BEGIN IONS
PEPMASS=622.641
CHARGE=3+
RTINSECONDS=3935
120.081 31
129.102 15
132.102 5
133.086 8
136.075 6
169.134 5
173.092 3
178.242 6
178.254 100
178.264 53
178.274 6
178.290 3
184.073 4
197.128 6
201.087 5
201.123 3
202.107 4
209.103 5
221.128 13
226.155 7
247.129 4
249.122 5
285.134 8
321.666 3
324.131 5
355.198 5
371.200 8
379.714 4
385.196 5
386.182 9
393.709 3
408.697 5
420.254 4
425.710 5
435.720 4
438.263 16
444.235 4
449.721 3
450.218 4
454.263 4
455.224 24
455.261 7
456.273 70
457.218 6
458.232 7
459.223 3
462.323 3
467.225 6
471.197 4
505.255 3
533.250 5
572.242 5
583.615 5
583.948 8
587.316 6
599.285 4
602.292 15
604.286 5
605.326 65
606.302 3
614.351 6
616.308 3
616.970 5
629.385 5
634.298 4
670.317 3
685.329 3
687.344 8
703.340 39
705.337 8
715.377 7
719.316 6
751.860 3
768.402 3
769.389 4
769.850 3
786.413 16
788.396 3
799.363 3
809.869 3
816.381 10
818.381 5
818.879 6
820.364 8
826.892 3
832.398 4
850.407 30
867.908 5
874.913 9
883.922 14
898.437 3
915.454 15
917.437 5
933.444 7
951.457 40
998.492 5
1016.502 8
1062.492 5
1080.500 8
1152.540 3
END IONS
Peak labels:
  132.102 y1
  247.129 y2
  455.224 y4
  602.292 y5
  703.340 y6
  850.407 y7
  425.710 y7++
  951.457 y8
  1080.500 y9
  883.922 y15++
  197.128 b2
  454.263 b4
  715.377 b6
  786.413 b7
  393.709 b7++
  915.454 b8
  458.232 b8++
  1016.502 b9
  867.908 b15++
  685.329 y6-H2O
  832.398 y7-H2O
  933.444 y8-H2O
  467.225 y8-H2O++
  1062.492 y9-H2O
  874.913 y15-H2O++
  768.402 b7-H2O
  769.389 b7-NH3
  385.196 b7-NH3++
  898.437 b8-NH3
  449.721 b8-NH3++
  998.492 b9-H2O
  169.134 a2
  616.970 prec-NH3+++
  324.131 internal HAD
  355.198 internal PKE
  386.182 internal TFH
  457.218 internal TFHA
  471.197 internal FHAD
  533.250 internal FTFH
  616.308 internal PKEFN
  687.344 internal PKEFNA
  120.081 imm(F)
Suggested sequence: VPKEFNAETFTFHADI
Reliability: 99%
Monoisotopic mass: 1864.8996 Da
Bonds covered: 12 of 15
Protein: Albumin (ALB, P02768)
Taxon: Homo sapiens
Measured neutral mass: 1864.901 Da
Residues the ladder does not order: K3-E4, F5-N6, H13-A14

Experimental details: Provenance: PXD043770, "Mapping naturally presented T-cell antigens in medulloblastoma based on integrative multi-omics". Taxonomy: Homo sapiens. Conditions of this sample: material: brain tumor tissue; clinical group: medulloblastoma; extract: HLA class II immunoprecipitation (Tü39 and L243). Sample preparation did not include digestion with a protease. Setup: Orbitrap Fusion Lumos, HCD.